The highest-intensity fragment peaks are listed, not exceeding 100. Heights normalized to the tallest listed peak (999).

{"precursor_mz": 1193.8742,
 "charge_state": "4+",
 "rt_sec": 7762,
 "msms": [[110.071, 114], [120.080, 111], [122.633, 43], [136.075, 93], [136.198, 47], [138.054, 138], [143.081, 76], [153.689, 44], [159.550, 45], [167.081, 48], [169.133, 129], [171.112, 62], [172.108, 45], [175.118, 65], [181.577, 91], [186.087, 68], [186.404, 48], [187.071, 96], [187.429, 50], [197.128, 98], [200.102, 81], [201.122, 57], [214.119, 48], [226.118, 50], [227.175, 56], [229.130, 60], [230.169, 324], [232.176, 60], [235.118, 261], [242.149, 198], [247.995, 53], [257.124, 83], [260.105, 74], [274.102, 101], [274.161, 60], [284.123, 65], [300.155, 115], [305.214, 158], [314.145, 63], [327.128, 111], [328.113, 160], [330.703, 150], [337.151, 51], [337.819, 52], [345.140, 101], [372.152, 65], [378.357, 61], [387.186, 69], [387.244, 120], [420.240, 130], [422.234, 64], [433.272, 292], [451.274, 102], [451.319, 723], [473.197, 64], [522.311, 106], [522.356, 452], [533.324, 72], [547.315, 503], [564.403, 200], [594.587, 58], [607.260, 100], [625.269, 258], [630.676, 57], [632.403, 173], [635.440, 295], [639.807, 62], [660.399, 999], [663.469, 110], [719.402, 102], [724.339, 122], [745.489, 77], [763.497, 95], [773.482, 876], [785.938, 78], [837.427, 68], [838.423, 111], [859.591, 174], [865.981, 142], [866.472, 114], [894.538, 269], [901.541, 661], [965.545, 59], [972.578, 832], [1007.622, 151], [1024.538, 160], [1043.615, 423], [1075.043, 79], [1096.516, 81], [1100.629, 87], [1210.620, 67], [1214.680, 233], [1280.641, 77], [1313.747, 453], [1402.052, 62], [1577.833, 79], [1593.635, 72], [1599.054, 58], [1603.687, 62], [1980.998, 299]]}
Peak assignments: 451.32: y1 +K(tmtpro), 522.36: y2 +A, 635.44: y3 +L, 763.50: y4 +Q, 894.54: y5 +M, 1007.62: y6 +L, 865.98: y12^2, 1075.04: y16^2, 433.27: b1 +(tmtpro)-Q, 547.32: b2 +N, 660.40: b3 +L, 773.48: b4 +L, 901.54: b5 +Q, 972.58: b6 +A, 1043.62: b7 +A, 1100.63: b8 +G, 1214.68: b9 +N, 1313.75: b10 +V, 745.49: y4-H2O, 632.40: a3, 143.08: internal-AA, 171.11: internal-IG, 172.11: internal-QA-CO, 186.09: internal-GQ, 187.07: internal-GE, 200.10: internal-QA, 214.12: internal-NV, 227.18: internal-LL, 229.13: internal-QQ-CO, 235.12: internal-PH, 242.15: internal-LQ, 257.12: internal-QQ, 260.11: internal-MQ, 274.10: internal-SGE, 300.16: internal-GEL, 314.15: internal-AAGN, 345.14: internal-ASGE, 387.19: internal-SGEL, 625.27: internal-PHFQD, 724.34: internal-PHFQDV, 110.07: immonium H, 120.08: immonium F, 305.21: whole tag
Proposed sequence: (tmtpro)-QNLLQAAGNVGQASGELLQQIGESDTDPHFQDVLMQLAK(tmtpro), 90%
Modifications: a TMTpro tag on the N-terminus and a TMTpro tag on K39 | Error: -1.2 ppm | Share of listed intensity explained: 66% | Cleavages seen: 18 of 38 | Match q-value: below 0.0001 | Source protein: Talin-1 (Tln1, P26039) | Organism: Mus musculus | Observed mass: 4771.468 Da

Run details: The sample was sourced from Mus musculus. The sample: material: chondrocytes; extract: total protein (unenriched); fraction: 09. Proteolysis: trypsin. Analysis was carried out on Orbitrap Fusion Lumos.